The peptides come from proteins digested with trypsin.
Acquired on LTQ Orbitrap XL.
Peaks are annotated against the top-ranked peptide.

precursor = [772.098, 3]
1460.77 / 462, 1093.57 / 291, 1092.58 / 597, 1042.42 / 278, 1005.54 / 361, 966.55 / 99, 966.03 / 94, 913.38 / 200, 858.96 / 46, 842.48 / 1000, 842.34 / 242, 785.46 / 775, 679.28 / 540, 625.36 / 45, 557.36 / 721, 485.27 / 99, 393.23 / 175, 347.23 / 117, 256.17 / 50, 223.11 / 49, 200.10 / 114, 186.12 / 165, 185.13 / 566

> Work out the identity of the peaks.
185.13 [b2] | 186.12 [internal GK] | 200.10 [internal AQ] | 256.17 [b3] | 347.23 [y3] | 393.23 [y7²⁺] | 485.27 [b5] | 557.36 [y5] | 785.46 [y7] | 842.48 [y8] | 858.96 [y17²⁺] | 966.03 [y19²⁺] | 1005.54 [y9] | 1092.58 [y10] | 1460.77 [y14]

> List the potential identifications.
ALAQTLAGKPTAVSYGPMPITVK (confidence 99%)